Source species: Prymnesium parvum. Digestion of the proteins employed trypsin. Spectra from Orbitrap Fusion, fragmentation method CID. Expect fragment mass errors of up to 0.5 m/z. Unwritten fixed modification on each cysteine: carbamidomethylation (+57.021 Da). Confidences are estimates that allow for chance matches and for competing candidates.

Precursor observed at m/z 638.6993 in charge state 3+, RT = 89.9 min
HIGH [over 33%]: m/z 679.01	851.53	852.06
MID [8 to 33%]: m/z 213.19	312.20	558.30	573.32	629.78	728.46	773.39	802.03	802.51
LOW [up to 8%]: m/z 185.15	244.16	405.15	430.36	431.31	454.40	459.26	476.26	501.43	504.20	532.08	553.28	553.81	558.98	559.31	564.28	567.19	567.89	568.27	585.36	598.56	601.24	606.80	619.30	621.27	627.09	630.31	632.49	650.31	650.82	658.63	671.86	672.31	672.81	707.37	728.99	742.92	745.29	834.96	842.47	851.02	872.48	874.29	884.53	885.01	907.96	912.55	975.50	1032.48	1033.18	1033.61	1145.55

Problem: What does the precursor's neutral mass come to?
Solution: 1913.076 Da, calculated as (m/z − 1.00728) × 3.

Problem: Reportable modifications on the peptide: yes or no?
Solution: Modifications to report: none.

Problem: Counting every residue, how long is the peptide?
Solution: 18 amino acid residues.

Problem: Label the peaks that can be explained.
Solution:
| m/z | ion |
|---|---|
| 430.36 | y4 |
| 501.43 | y5 +A |
| 630.31 | y6 +E |
| 745.29 | y7 +D |
| 606.80 | y11^2 |
| 650.31 | y12^2 +S |
| 679.01 | y13^2 +G |
| 728.46 | y14^2 +V |
| 802.03 | y15^2 +F |
| 851.53 | y16^2 +V |
| 907.96 | y17^2 +I |
| 213.19 | b2 +VI |
| 312.20 | b3 +V |
| 459.26 | b4 +F |
| 912.55 | b9 |
| 585.36 | b11^2 +KE |
| 707.37 | b13^2 +DE |
| 742.92 | b14^2 +A |
| 834.96 | b16^2 +AL |
| 185.15 | a2 |
| 431.31 | a4 |
| 558.30 | b5 or y10^2 |

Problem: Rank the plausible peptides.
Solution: VIVFVGSPIKEDEAALVK (0.99)

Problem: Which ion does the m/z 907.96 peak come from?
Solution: What appears at m/z 907.96 is y17^2, namely the last 17 residues (IVFVGSPIKEDEAALVK), charge 2+.

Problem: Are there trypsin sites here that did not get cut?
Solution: 1, located after K10.

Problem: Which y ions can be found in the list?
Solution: y4, y5, y6, y7, y11, y12, y13, y14, y15, y16 and y17.